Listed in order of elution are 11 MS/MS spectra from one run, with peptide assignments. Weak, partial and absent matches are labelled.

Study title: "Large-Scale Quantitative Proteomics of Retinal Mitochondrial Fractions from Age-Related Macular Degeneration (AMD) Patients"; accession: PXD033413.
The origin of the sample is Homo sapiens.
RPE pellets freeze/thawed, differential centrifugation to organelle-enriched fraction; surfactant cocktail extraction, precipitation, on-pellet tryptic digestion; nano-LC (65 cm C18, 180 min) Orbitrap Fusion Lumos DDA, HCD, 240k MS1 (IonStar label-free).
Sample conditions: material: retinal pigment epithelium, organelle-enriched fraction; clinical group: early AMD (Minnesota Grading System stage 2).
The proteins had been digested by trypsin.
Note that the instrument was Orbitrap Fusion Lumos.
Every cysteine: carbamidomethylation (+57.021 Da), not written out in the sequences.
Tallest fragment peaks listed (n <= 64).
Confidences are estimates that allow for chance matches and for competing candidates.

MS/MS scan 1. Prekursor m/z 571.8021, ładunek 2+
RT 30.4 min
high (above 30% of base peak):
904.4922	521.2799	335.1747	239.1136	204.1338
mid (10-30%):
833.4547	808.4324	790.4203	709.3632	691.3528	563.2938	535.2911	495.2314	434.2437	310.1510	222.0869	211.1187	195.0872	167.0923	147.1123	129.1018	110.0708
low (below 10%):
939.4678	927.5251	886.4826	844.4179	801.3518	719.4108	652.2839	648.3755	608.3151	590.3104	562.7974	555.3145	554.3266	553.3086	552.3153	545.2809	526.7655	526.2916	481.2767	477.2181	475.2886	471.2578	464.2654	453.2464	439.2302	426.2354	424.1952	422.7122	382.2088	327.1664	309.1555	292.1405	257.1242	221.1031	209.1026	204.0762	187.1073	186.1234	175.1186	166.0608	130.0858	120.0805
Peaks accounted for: 110.07 -> immonium H; 129.10 -> y1-H2O+; 130.09 -> y1-NH3+; 147.11 -> y1+; 186.12 -> y2-H2O+; 187.11 -> y2-NH3+; 204.13 -> y2+; 209.10 -> int HA; 211.12 -> a2+; 221.10 -> b2-H2O+; 239.11 -> b2+; 257.12 -> int ANA; 292.14 -> b3-H2O+; 310.15 -> b3+; 335.17 -> y3+; 424.20 -> b4+; 434.24 -> y4+; 477.22 -> b5-H2O+; 495.23 -> b5+; 521.28 -> y10++; 535.29 -> y5+; 562.80 -> p-H2O++; 563.29 -> p-NH3++; 590.31 -> b6-H2O+; 608.32 -> b6+; 648.38 -> y6+; 691.35 -> b7-H2O+; 709.36 -> b7+; 719.41 -> y7+; 790.42 -> b8-H2O+; 808.43 -> b8+; 833.45 -> y8+; 886.48 -> y9-H2O+; 904.49 -> y9+; 939.47 -> b9+
Proposed sequence: THANALTVMGK
Confidence in the match: 99%
Modifications: none; Species: Homo sapiens

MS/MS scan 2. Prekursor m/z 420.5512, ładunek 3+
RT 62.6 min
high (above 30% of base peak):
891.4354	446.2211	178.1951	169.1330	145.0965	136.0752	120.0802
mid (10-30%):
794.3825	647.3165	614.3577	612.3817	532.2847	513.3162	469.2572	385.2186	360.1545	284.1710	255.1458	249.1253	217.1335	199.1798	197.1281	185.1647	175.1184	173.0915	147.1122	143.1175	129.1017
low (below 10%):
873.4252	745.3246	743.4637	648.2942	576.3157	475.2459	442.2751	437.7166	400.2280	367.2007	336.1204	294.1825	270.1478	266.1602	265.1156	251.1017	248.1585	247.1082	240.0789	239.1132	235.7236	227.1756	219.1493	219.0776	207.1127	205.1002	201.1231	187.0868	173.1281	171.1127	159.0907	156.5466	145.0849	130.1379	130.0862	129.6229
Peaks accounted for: 120.08 -> immonium F; 129.10 -> y1-H2O+; 130.09 -> y1-NH3+; 145.10 -> a2+; 147.11 -> y1+; 173.09 -> b2+; 266.16 -> y2-H2O+; 270.15 -> b3+; 284.17 -> y2+; 294.18 -> int PVP; 360.15 -> int PFD; 385.22 -> y3+; 446.22 -> y7++; 532.28 -> y4+; 647.32 -> y5+; 745.32 -> int PFDFTH; 794.38 -> y6+; 873.43 -> y7-H2O+; 891.44 -> y7+
Proposed sequence: TAPVPFDFTHK
Confidence in the match: 99%
Modifications: none; Species: Homo sapiens

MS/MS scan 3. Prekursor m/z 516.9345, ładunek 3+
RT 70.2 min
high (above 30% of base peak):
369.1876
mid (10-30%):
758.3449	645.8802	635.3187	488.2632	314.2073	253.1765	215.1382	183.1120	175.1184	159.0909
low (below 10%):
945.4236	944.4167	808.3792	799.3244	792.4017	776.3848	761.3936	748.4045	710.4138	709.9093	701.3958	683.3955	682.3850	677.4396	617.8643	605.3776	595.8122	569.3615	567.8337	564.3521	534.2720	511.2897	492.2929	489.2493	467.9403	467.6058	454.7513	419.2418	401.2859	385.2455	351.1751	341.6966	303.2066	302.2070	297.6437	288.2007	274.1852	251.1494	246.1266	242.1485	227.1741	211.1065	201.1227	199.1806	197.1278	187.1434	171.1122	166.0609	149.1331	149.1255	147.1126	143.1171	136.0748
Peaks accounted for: 159.09 -> immonium W; 175.12 -> y1+; 251.15 -> b2+; 489.25 -> y4+; 492.29 -> b4+; 605.38 -> b5+; 758.34 -> y7+; 944.42 -> y8+
Proposed sequence: IHLQLWD[Dehydrated]TAGQER
Confidence in the match: 25%
Lower-ranked matches: IHLQLWDT[Dehydrated]AGQER - 15%
Too few site-determining ions to place the modification firmly.

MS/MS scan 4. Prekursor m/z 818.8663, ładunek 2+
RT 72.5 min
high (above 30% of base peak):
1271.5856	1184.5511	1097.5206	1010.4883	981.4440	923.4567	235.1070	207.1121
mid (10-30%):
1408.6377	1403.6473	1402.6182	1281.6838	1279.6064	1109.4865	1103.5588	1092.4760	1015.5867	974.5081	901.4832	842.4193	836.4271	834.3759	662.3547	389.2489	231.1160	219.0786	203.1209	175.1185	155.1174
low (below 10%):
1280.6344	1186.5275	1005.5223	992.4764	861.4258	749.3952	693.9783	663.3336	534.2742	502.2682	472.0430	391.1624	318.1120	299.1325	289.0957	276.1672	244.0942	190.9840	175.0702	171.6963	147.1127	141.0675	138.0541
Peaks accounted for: 175.07 -> int SS; 175.12 -> y1+; 207.11 -> a2+; 219.08 -> int MS; 235.11 -> b2+; 276.17 -> y2+; 389.25 -> y3+; 662.35 -> y5+; 749.40 -> y6+; 836.43 -> y7+; 923.46 -> y8+; 992.48 -> y9-H2O+; 1010.49 -> y9+; 1097.52 -> y10+; 1184.55 -> y11+; 1271.59 -> y12+; 1402.62 -> y13+
Proposed sequence: SFMSSSSSSSSWLTR
Confidence in the match: 99%
Modifications: none; Species: Homo sapiens

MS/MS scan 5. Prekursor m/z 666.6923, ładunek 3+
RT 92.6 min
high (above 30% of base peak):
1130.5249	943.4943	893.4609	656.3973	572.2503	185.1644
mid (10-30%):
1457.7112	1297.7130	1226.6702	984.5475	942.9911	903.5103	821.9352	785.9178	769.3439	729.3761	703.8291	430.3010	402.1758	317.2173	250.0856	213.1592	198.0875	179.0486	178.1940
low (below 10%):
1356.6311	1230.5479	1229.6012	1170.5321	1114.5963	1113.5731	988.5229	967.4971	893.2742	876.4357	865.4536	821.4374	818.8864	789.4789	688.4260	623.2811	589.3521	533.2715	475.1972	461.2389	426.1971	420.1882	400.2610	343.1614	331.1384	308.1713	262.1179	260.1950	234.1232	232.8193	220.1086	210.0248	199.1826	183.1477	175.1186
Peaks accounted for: 185.16 -> a2+; 213.16 -> b2+; 260.20 -> y2+; 317.22 -> y3+; 430.30 -> y4+; 656.40 -> y6+; 729.38 -> y13++; 785.92 -> y14++; 821.44 -> y15++; 821.94 -> y15++ isotope; 893.46 -> y17++; 942.99 -> y18++; 943.49 -> y18++ isotope; 984.55 -> y9+; 1113.57 -> y10+; 1226.67 -> y11+; 1297.71 -> y12+
Proposed sequence: IVGSALCALEGRDPELGLK
Confidence in the match: 99%
Modifications: only the fixed ones; Species: Homo sapiens

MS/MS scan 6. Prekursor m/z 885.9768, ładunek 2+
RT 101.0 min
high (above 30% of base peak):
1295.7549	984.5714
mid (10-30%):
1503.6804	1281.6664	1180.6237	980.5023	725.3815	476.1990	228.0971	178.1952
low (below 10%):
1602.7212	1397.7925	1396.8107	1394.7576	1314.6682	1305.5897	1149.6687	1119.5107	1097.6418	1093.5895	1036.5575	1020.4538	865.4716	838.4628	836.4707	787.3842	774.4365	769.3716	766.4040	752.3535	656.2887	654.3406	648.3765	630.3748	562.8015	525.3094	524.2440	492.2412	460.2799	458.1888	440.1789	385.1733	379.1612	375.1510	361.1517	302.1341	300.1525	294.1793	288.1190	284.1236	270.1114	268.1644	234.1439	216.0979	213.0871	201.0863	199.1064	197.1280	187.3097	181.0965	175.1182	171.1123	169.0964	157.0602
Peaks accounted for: 157.06 -> b2-H2O+; 171.11 -> int LG; 181.10 -> int TP-H2O; 199.11 -> int TP; 201.09 -> int AE; 216.10 -> int GSA; 228.10 -> b3-H2O+; 268.16 -> int PLG; 284.12 -> int AET-H2O; 288.12 -> int SAE; 302.13 -> int AET; 375.15 -> b4+; 458.19 -> b5-H2O+; 460.28 -> y4+; 476.20 -> b5+; 648.38 -> y13++; 656.29 -> b7-H2O+; 769.37 -> b8-H2O+; 774.44 -> y8+; 787.38 -> b8+; 984.57 -> y10+; 1295.75 -> y13+; 1396.81 -> y14+
Proposed sequence: SSAETPTIPLGSAVEAIK
Confidence in the match: 90%
Modifications: none; Species: Homo sapiens

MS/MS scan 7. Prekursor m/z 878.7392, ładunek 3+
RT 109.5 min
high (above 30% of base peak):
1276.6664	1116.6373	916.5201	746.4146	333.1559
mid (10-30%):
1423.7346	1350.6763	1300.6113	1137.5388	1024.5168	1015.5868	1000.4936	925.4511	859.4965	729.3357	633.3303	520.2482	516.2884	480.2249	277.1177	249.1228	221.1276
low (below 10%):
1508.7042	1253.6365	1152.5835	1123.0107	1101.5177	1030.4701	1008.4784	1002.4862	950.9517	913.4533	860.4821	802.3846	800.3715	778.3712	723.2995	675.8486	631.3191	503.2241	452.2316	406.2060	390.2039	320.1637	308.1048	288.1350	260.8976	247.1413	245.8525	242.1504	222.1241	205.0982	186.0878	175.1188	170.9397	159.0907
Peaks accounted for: 159.09 -> immonium W; 175.12 -> y1+; 249.12 -> a2+; 277.12 -> b2+; 390.20 -> b3+; 729.34 -> y5+; 800.37 -> y6+; 913.45 -> y7+; 1000.49 -> y8+; 1123.01 -> y18++; 1137.54 -> y9+; 1300.61 -> y10+
Proposed sequence: FEIWDTAGQ[Deamidated]ERYHSLAPMYYR
Confidence in the match: 90%
Modifications: deamidation on Q9

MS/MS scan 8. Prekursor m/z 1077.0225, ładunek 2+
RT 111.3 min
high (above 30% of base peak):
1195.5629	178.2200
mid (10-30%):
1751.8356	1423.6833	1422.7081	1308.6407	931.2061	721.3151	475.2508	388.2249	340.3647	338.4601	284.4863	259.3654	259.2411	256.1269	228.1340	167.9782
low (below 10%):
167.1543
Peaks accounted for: 228.13 -> int VQ; 256.13 -> b3-H2O+; 388.22 -> y4+; 475.25 -> y5+; 721.32 -> y7+; 1195.56 -> y11+; 1308.64 -> y12+; 1422.71 -> y13+; 1751.84 -> y16+
Proposed sequence: SSVQTDINLPYLTMDSSGPK
Confidence in the match: 90%
Modifications: none; Species: Homo sapiens

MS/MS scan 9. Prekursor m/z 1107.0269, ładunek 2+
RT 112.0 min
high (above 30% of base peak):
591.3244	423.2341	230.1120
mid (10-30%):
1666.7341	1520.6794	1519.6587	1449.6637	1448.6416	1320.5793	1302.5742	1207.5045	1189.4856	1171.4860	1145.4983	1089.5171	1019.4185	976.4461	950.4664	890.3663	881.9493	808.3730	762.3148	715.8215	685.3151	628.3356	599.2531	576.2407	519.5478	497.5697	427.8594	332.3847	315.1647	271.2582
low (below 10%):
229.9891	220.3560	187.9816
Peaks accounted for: 315.16 -> y3-H2O+; 599.25 -> b5+; 715.82 -> b13-H2O++; 762.31 -> b6+; 890.37 -> b7+; 1019.42 -> b8+; 1189.49 -> b10-H2O+; 1207.50 -> b10+; 1302.57 -> b11-H2O+; 1320.58 -> b11+; 1448.64 -> b13+; 1519.66 -> b14+; 1666.73 -> b15+
Proposed sequence: GQFHEYQESTIGAAFLTQSV
Confidence in the match: 90%
Modifications: none; Species: Homo sapiens

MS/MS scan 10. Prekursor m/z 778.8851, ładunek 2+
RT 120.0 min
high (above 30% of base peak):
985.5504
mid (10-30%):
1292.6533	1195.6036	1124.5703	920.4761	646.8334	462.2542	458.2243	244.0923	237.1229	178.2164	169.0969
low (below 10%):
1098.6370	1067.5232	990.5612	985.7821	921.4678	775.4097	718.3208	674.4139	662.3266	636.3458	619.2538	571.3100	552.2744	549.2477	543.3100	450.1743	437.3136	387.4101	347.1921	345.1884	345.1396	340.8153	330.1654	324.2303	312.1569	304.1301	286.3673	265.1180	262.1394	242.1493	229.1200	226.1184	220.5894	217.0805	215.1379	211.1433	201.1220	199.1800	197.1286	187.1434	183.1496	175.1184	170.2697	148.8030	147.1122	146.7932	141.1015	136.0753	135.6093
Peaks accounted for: 136.08 -> immonium Y; 147.11 -> y1+; 226.12 -> int PAG; 237.12 -> a2+; 262.14 -> y2+; 265.12 -> b2+; 462.25 -> y4+; 619.25 -> int PAGFMD; 646.83 -> y12++; 674.41 -> y6+; 920.48 -> y8+; 1124.57 -> y10+; 1195.60 -> y11+; 1292.65 -> y12+
Proposed sequence: TYPAGFMDVISIDK
Confidence in the match: 99%
Modifications: none; Species: Homo sapiens

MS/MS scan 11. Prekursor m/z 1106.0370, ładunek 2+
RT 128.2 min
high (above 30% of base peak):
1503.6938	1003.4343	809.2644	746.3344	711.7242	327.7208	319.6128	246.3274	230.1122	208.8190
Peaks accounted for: 746.33 -> b6+; 1003.43 -> b8+; 1503.69 -> b14+
Proposed sequence: GQFHEFQESTIGAAFLTQTV
Confidence in the match: 60%